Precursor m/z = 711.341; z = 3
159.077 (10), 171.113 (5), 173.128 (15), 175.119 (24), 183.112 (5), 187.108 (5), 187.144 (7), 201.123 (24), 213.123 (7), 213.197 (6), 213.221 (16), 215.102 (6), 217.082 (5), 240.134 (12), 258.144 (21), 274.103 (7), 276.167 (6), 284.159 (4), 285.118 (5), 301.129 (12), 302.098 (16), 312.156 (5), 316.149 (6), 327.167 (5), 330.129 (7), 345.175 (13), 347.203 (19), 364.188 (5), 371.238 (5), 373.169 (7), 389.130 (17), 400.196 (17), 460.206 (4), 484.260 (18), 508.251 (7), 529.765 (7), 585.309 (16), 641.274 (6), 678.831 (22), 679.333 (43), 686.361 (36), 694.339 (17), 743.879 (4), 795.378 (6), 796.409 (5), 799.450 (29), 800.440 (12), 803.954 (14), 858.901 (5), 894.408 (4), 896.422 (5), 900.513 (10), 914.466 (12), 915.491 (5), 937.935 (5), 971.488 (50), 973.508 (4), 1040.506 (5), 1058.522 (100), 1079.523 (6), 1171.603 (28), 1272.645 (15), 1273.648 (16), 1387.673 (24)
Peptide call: SGLSADDVDTLSGDITTHATR, probability 0.99
Formula: C86H142N26O37
Calculated monoisotopic mass: 2131.0029 Da
Share of listed intensity explained: 73%
Annotation:
int. SA	159.08
int. GL	171.11
int. LS-28	173.13
y1	175.12
int. LS-18	183.11
int. DV-28	187.11
int. LS	201.12
int. DV	215.10
int. DT	217.08
b3-18	240.13
b3	258.14
int. SAD	274.10
y2	276.17
int. ADD	302.10
int. VDT	316.15
b4-18	327.17
int. DDV	330.13
b4	345.18
y3	347.20
int. LSGD	373.17
int. SADD	389.13
y4	484.26
y10(2+)	529.77
y5	585.31
y6	686.36
y13(2+)	694.34
y14(2+)	743.88
y7	799.45
y16(2+)	858.90
y17(2+)	894.41
y8	914.47
y18(2+)	937.94
y9	971.49
y10-18	1040.51
y10	1058.52
y11	1171.60
y12	1272.65
y12+i	1273.65
y13	1387.67

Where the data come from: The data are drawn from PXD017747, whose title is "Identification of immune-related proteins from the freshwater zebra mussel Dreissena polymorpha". The specimen is from Dreissena polymorpha. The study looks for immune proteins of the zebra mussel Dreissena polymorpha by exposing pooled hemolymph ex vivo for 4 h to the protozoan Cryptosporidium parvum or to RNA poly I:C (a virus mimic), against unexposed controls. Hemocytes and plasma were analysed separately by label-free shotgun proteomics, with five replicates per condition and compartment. Proteolysis: trypsin. Instrument used: Q Exactive HF.